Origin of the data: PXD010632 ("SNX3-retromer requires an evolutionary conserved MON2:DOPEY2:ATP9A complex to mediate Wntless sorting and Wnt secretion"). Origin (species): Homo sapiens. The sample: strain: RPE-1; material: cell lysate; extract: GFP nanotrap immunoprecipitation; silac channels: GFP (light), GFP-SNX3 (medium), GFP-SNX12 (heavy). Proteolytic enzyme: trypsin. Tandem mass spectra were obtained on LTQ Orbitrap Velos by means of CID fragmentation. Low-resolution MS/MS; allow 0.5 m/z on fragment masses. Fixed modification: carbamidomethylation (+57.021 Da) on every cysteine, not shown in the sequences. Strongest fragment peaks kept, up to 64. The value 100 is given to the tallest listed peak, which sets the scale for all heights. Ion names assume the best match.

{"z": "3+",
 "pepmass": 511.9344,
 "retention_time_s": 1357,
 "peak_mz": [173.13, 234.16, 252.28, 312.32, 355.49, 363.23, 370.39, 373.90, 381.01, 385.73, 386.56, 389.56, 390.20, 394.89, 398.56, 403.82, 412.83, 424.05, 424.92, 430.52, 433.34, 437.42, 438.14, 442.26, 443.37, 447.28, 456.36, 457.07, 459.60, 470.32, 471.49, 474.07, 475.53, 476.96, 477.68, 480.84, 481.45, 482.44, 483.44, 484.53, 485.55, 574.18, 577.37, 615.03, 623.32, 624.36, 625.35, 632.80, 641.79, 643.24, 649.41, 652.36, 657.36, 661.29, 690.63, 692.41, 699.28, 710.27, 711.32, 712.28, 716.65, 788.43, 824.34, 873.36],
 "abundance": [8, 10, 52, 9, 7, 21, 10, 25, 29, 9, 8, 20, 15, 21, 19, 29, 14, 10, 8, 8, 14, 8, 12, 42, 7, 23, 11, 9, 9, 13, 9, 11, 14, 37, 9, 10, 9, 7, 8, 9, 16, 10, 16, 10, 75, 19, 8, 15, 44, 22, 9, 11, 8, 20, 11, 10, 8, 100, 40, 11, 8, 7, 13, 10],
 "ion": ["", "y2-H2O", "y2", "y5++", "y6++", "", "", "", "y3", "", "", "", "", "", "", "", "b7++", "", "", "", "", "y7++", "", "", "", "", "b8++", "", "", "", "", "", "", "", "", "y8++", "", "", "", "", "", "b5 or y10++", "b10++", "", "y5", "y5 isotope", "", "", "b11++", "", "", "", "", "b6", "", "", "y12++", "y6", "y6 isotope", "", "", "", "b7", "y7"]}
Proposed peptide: K(+8.01)K(+8.01)DEGSYSLEEPK(+8.01), probability 99%
PTMs: a heavy SILAC label on K1, a heavy SILAC label on K2 and a heavy SILAC label on K13
Mass error: +1.9 ppm
Bonds covered: 7 of 12
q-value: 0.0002
Protein match: Syndecan-1 (SDC1, P18827)
Residues: 280-292
Taxon: Homo sapiens
Measured neutral mass: 1532.781 Da
Order taken from the database: K2-G5, L9-E10, P12-K13